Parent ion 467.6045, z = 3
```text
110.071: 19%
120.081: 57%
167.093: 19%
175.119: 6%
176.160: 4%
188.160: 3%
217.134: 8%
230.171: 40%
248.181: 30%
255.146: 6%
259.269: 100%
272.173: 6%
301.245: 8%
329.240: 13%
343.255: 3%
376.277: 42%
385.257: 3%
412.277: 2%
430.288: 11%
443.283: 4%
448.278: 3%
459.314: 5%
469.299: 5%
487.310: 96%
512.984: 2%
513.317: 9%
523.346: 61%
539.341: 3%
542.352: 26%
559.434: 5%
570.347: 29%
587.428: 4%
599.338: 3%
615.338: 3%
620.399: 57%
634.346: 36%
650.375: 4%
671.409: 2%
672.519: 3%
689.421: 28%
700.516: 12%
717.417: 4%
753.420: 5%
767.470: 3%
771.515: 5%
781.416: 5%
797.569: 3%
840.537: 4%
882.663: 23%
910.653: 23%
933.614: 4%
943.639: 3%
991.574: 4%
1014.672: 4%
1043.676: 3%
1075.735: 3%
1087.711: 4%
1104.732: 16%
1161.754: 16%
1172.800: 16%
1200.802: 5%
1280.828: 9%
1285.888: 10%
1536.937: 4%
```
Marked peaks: 487.310 = b(3); 523.346 = y(2); 620.399 = y(3); 120.081 = F immonium; 376.277 = y(1); 230.171 = whole tag; 634.346 = b(4); 570.347 = b(4)-CH4SO; 329.240 = b(1); 430.288 = b(2); 301.245 = a(1); 753.420 = a(5); 459.314 = a(3); 469.299 = b(3)-H2O; 781.416 = b(5); 717.417 = b(5)-CH4SO; 767.470 = y(4); 412.277 = b(2)-H2O
Rank 1: (+229.16)-VTGM(+15.99)FPFK(+229.16)
Estimated confidence: 99%
Mods: a TMT 6/10/11-plex tag on the N-terminus, oxidation on M4 and a TMT 6/10/11-plex tag on K8
Theoretical neutral mass: 1399.7939 Da
Precursor error: -1.6 ppm
Bond coverage: 7 of 7
Source protein: Protein translocase subunit SecA (secA, P28366)
Location: 76-83
Observed mass: 1399.792 Da

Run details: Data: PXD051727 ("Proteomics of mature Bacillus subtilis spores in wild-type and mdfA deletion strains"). Organism: Bacillus subtilis PY79. Protease: trypsin. Data acquired on Orbitrap Fusion.